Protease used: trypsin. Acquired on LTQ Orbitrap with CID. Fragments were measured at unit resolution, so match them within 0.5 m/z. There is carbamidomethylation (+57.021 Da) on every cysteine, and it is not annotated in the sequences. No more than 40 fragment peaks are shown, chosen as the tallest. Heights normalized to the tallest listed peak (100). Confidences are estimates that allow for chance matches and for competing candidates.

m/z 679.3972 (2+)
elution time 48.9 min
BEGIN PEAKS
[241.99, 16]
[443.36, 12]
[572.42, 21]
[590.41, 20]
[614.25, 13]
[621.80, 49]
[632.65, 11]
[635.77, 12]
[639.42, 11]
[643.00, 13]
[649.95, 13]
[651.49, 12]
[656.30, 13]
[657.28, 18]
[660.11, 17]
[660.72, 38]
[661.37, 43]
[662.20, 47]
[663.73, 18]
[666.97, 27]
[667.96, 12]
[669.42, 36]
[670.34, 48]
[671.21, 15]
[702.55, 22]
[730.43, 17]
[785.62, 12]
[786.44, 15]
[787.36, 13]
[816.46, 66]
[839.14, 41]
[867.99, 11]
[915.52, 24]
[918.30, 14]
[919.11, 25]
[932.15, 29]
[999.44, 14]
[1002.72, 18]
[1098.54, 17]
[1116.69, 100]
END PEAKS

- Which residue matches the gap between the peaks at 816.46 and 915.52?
  A difference of 99.06 is observed; it matches valine (V), residue mass 99.07.

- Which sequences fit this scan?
  #1 LQNSVNPFVVLK - firm

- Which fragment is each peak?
  * 702.55 = y6+
* 816.46 = y7+
* 915.52 = y8+
* 1002.72 = y9+
* 1116.69 = y10+
* 241.99 = b2+
* 443.36 = b4+
* 656.30 = b6+
* 999.44 = b9+
* 1098.54 = b10+
* 639.42 = b6-NH3+
* 670.34 = p-H2O++

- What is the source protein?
  Alternative oxidase, mitochondrial (AOX, Q26710), residues 284 to 295.

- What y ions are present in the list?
  y6, y7, y8, y9 and y10.

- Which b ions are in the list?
  b2, b4, b6, b9 and b10.

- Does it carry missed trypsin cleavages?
  None were missed.